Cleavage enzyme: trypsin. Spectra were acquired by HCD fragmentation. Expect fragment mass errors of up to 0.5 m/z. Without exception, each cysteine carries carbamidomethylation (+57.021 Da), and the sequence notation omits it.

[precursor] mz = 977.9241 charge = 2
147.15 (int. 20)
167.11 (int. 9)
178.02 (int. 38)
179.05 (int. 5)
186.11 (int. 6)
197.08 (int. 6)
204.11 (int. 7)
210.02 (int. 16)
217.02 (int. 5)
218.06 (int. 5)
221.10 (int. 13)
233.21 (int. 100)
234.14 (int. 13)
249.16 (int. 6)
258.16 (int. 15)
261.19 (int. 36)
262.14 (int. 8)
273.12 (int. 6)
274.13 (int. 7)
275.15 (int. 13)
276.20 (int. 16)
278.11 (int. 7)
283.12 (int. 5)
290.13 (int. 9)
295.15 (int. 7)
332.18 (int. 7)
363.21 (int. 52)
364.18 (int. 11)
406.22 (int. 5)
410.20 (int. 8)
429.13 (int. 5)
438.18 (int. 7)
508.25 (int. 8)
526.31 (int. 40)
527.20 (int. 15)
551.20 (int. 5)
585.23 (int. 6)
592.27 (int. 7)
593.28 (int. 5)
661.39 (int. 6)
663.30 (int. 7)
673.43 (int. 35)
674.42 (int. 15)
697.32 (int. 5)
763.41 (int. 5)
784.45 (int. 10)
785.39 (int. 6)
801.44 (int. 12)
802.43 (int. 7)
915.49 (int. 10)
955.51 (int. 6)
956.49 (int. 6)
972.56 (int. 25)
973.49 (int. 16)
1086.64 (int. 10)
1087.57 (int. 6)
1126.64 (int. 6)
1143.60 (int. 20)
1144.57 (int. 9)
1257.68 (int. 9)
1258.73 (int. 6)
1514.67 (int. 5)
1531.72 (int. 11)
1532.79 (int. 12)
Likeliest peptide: FIYGGCNGNGNQFYSEK
Probability correct: 0.99
Mods: only the fixed ones; Calculated mass: 1953.8316 Da; Share of listed intensity explained: 65%; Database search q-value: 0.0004; Observed mass: 1953.834 Da
Assignments: 147.15 [y1]; 233.21 [a2]; 258.16 [y2-H2O]; 261.19 [b2]; 276.20 [y2]; 363.21 [y3]; 364.18 [y3+i]; 406.22 [b3-H2O]; 508.25 [y4-H2O]; 526.31 [y4]; 527.20 [y4+i]; 673.43 [y5]; 674.42 [y5+i]; 784.45 [a7 or y6-NH3]; 801.44 [y6]; 802.43 [y6+i]; 915.49 [y7]; 972.56 [y8]; 973.49 [y8+i]; 1086.64 [y9]; 1087.57 [y9+i]; 1143.60 [y10]; 1144.57 [y10+i]; 1257.68 [y11]; 1258.73 [y11+i]; 1514.67 [y14-NH3]; 1531.72 [y14]; 1532.79 [y14+i]